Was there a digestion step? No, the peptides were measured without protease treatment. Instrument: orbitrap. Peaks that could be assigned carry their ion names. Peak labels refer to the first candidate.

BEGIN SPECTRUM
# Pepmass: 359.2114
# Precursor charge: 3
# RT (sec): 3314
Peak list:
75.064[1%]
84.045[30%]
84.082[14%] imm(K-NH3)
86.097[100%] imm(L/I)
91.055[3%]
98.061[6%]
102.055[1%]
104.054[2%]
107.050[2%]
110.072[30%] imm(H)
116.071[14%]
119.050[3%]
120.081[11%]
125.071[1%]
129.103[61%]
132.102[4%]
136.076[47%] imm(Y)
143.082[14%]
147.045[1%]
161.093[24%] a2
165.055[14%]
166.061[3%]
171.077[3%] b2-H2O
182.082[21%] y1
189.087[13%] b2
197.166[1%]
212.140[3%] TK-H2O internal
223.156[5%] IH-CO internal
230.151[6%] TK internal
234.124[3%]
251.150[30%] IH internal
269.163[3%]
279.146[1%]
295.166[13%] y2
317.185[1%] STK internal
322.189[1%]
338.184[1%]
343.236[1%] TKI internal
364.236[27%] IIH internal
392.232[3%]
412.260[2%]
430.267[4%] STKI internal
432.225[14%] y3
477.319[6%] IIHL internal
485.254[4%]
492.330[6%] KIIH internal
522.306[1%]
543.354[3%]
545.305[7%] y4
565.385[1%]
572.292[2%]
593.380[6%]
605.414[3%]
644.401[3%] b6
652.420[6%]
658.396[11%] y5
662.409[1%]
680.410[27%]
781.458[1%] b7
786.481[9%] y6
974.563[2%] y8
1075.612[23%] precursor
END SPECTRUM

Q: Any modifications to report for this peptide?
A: Modifications to report: none.

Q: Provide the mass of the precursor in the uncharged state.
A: Subtract 1.00728 from the m/z and multiply the result by 3: 1074.612 Da.

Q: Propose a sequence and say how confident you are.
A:
- TSTKIIHLY: confident, 99%

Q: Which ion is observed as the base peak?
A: The identity of the m/z 86.097 peak is imm(L/I): the immonium ion of leucine or isoleucine.

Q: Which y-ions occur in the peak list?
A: y1, y2, y3, y4, y5, y6 and y8.

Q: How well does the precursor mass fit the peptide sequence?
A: Calculated m/z: 359.2097; error: +4.7 ppm.